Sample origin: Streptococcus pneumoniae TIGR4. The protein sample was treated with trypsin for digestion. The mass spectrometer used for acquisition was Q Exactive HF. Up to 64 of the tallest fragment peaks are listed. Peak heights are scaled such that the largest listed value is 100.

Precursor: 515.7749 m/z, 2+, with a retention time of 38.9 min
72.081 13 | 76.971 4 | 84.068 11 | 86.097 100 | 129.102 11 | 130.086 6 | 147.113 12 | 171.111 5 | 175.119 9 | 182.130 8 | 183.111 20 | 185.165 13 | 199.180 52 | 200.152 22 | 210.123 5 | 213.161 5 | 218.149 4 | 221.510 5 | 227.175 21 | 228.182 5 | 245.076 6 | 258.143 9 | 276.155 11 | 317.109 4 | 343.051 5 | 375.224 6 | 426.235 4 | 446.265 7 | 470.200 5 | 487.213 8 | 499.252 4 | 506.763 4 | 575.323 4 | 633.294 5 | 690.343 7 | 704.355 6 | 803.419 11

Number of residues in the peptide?
Number of residues: 9.

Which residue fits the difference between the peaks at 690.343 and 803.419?
The spacing comes out at 113.076. That corresponds to leucine or isoleucine (L/I), residue mass 113.084.

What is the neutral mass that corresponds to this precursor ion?
That works out to 1029.535 Da: (m/z − 1.00728) × 2.

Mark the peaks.
y1 +K: 147.11
y2 +E: 276.16
y3 +V: 375.22
y4 +A: 446.27
y6 +DE: 690.34
y7 +L: 803.42
y1-H2O: 129.10
y1-NH3: 130.09
y2-H2O: 258.14
b2-H2O: 210.12
precursor-H2O²⁺: 506.76
VL-CO internal: 185.17
VL internal: 213.16
DE internal: 245.08
immonium V: 72.08
immonium L/I: 86.10

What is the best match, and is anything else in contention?
QVLDEAVEK (0.99)

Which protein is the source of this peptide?
Phosphate import ATP-binding protein PstB 1 (pstB1, P63373), residues 119 to 127.

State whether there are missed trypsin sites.
The peptide contains none.

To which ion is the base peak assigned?
The ion immonium L/I gives the peak at m/z 86.097; it corresponds to the immonium ion of leucine or isoleucine.